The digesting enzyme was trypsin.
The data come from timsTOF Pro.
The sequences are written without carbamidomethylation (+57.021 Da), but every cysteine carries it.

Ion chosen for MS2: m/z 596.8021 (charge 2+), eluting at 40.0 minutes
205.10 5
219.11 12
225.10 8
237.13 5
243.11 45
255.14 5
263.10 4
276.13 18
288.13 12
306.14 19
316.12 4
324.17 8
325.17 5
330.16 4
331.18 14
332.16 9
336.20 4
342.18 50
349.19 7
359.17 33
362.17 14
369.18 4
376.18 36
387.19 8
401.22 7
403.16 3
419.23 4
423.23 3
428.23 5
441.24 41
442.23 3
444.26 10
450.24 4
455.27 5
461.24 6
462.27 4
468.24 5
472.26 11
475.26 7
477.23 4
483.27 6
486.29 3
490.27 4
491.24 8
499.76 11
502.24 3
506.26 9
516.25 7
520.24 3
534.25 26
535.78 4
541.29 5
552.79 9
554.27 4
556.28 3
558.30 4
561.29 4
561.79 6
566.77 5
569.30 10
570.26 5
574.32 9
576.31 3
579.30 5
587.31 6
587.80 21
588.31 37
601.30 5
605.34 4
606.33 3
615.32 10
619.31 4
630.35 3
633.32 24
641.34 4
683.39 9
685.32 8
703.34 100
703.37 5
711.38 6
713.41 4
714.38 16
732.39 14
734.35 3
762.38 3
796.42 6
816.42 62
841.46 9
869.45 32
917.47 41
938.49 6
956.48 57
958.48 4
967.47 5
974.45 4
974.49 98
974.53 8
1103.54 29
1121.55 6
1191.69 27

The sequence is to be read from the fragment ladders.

A neutral mass of 1191.590 Da follows from the precursor at m/z 596.8021 with charge 2+.

Starting from water plus a proton (19.018), the y series reads from the C-terminus:
y2 243.11: +224.09 = a gap (could be H + S, in either order)
y3 342.18: +99.07 = V
y4 441.24: +99.06 = V
y5 588.31: +147.07 = F
y6 703.34: +115.03 = D
y7 816.42: +113.08 = L/I
y8 917.47: +101.05 = T
y9 974.49: +57.02 = G
y10 1121.55: +147.06 = F
Between the last y ion and the whole peptide (MH+): 71.05 = A

Take a proton (1.007) as the start and read the b series from the N-terminus:
b2 219.11: +218.10 = a gap (could be A + F, in either order)
b3 276.13: +57.02 = G
b5 490.27: +214.14 = a gap (could be L/I + T, in either order)

Result: AFGTLDFVV<gap 224.09>, incomplete where a mass is shown. L is written for L/I.

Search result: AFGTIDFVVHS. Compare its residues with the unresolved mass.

- HS: calculated 224.091, observed 224.09
Total: 1191.592 Da calculated, 1191.590 Da from the precursor.

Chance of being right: 99%
Assigned peaks: 703.34 [y6], 974.49 [y9], 816.42 [y7], 956.48 [y9-H2O], 342.18 [y3], 243.11 [y2], 441.24 [y4], 917.47 [y8], 588.31 [y5], 376.18 [int. IDF], 359.17 [b4-H2O], 1103.54 [y10-H2O], 587.80 [precursor-H2O++], 306.14 [int. FGT], 276.13 [b3], 362.17 [int. DFV], 288.13 [int. FGT-H2O], 219.11 [b2], 472.26 [b5-H2O], 387.19 [int. GTID], 225.10 [y2-H2O], 324.17 [y3-H2O], 1121.55 [y10], 483.27 [int. FVVH], 461.24 [int. DFVV], 205.10 [int. FG], 561.29 [y10++], 450.24 [y8-H2O++], 462.27 [a5], 419.23 [int. FGTI], 330.16 [int. TID], 336.20 [int. VVH], 263.10 [int. DF], 490.27 [b5], 734.35 [b7-H2O], 423.23 [y4-H2O]